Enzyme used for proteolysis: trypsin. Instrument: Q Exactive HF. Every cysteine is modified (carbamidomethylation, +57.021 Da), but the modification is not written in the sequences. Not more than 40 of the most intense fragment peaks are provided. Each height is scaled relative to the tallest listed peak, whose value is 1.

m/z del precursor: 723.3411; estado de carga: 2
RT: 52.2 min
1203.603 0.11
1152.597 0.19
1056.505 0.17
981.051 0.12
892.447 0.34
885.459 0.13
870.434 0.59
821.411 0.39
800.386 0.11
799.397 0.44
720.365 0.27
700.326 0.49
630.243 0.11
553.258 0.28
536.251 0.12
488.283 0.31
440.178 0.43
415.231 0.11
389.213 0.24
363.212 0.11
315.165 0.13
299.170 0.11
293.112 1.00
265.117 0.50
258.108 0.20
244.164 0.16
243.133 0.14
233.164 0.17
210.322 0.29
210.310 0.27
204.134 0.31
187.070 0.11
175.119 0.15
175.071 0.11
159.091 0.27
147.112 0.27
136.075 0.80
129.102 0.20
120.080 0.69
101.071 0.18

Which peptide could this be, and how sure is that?
SSTNWAVFGYEGK [0.99]

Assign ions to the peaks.
293.112: int YE
136.075: Y immonium
120.080: F immonium
870.434: y8+
265.117: int YE-CO
700.326: y6+
799.397: y7+
204.134: y2+
553.258: y5+
159.091: W immonium
147.112: y1+
129.102: y1-H2O+
258.108: b3-H2O+
1056.505: y9+
315.165: y3-H2O+
187.070: int EG
175.071: b2+
630.243: b6-NH3+